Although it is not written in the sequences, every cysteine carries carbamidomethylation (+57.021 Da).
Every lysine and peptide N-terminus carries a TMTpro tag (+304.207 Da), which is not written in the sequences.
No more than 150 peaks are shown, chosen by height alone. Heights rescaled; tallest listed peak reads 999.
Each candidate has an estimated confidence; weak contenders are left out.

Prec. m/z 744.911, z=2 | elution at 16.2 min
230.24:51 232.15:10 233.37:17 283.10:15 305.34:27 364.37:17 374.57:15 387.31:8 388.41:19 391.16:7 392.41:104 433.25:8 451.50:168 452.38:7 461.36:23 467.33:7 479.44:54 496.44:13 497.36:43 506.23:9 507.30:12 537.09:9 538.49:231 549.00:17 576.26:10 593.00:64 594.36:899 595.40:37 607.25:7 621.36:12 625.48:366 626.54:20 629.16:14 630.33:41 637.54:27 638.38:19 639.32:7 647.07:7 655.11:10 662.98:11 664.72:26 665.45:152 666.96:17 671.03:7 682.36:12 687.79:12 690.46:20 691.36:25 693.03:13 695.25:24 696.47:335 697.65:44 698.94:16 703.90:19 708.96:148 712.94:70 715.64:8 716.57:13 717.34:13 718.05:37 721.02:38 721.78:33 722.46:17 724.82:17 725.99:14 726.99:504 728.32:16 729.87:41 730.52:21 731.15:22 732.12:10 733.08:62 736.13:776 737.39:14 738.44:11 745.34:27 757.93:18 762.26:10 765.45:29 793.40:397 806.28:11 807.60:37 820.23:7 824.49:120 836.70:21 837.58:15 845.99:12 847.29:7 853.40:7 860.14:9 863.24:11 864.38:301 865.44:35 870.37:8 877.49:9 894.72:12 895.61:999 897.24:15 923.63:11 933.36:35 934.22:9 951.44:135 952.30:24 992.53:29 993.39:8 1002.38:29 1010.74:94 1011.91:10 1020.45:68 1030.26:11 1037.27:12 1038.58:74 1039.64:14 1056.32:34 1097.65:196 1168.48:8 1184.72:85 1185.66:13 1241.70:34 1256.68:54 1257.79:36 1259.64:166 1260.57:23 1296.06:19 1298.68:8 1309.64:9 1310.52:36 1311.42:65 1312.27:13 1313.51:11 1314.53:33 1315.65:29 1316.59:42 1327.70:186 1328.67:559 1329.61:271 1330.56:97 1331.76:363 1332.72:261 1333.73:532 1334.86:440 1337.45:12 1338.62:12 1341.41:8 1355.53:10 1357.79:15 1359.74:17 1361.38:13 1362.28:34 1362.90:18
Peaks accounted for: 538.49 y2; 625.48 y3; 696.47 y4; 824.49 y5; 895.61 y6; 1010.74 y7; 1097.65 y8; 392.41 b1; 479.44 b2; 594.36 b3; 665.45 b4; 793.40 b5; 864.38 b6; 951.44 b7; 1038.58 b8; 807.60 y5-NH3; 992.53 y7-H2O; 461.36 b2-H2O; 1020.45 b8-H2O; 765.45 a5; 451.50 y1 or a2; 736.13 precursor-H2O++; 595.40 b3 13C; 626.54 y3 13C; 697.65 y4 13C; 865.44 b6 13C; 952.30 b7 13C; 993.39 y7-H2O 13C; 1011.91 y7 13C; 1039.64 b8 13C
Rank 1: SSDAQASSK
Conf.: very strong
Calculated mass: 1487.8077 Da
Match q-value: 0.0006
Protein match: Actin-related protein 5 (ACTR5, Q9H9F9)
Position in protein: 586-594
Species: Homo sapiens
Neutral mass: 1487.807 Da
Residues the ladder does not order: none

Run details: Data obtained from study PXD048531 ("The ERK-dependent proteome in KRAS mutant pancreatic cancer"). organism=Homo sapiens. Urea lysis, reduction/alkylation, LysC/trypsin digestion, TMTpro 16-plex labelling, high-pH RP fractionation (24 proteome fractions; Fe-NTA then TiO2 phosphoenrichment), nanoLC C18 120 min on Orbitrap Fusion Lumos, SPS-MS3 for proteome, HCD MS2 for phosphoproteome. Recorded for this sample: material: cultured cells; health: pancreatic ductal adenocarcinoma (KRAS mutant); extract: total peptides (global proteome); multiplexed conditions: SCH772984 1 uM vs vehicle (DMSO), 1 h and 24 h; fraction: 15. Enzyme: trypsin. Spectra from Orbitrap Fusion Lumos, fragmentation method CID. Fragment tolerance: 0.5 m/z.